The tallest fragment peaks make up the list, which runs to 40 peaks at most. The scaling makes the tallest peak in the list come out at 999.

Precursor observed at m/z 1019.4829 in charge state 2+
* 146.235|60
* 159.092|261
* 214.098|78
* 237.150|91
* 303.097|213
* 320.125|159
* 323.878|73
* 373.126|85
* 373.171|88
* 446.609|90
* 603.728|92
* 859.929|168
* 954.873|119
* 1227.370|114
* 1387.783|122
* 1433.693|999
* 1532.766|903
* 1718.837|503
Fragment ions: immonium W = 159.092 | y2 = 320.125 | b14++ = 859.929 | b12 = 1433.693 | b13 = 1532.766 | b14 = 1718.837
Proposed peptide: NLEEVRTSELFDVWWD
Match confidence: tentative, 60%
Runners-up: another sequence or form (tentative, 40%)

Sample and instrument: Origin (species): Salmonella enterica subsp. enterica serovar Typhimurium str. 14028S. Sample conditions: strain: 14028s (NCTC 12023); genotype: wild type; material: whole cell lysate; treatment: growth temperature 20 °C; medium: LB medium. For digestion, trypsin was used. Tandem mass spectra were obtained on Q Exactive.